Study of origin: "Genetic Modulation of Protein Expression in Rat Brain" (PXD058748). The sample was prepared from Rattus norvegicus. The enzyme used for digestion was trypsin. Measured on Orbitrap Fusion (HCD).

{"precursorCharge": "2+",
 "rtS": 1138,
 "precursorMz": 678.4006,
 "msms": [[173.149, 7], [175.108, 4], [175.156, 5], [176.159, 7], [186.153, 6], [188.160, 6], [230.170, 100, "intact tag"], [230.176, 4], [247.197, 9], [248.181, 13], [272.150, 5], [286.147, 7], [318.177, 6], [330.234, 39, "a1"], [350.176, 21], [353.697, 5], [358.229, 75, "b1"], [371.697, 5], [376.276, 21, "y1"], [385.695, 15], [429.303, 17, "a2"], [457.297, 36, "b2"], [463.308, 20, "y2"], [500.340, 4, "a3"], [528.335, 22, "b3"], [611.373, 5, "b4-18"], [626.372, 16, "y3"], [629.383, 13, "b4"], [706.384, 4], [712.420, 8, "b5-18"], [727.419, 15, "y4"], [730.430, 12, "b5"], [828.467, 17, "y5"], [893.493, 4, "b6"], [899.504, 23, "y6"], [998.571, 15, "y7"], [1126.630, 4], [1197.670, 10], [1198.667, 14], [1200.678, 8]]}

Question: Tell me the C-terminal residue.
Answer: Residue: lysine (K).

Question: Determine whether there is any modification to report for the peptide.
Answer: Yes, it carries a TMT 6/10/11-plex tag on the N-terminus and a TMT 6/10/11-plex tag on K8.

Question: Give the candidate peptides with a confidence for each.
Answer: (+229.16)-QVATTYSK(+229.16)
How sure: firm, 99%

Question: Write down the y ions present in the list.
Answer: y1, y2, y3, y4, y5, y6 and y7.

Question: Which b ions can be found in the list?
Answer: b1, b2, b3, b4, b5 and b6.

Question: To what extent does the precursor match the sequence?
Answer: +0.3 ppm, based on a calculated m/z of 678.4004.

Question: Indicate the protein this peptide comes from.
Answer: Thyrotropin-releasing hormone-degrading ectoenzyme (Trhde, Q10836), residues 826 to 833 (not unique: other genes encoding it, 1).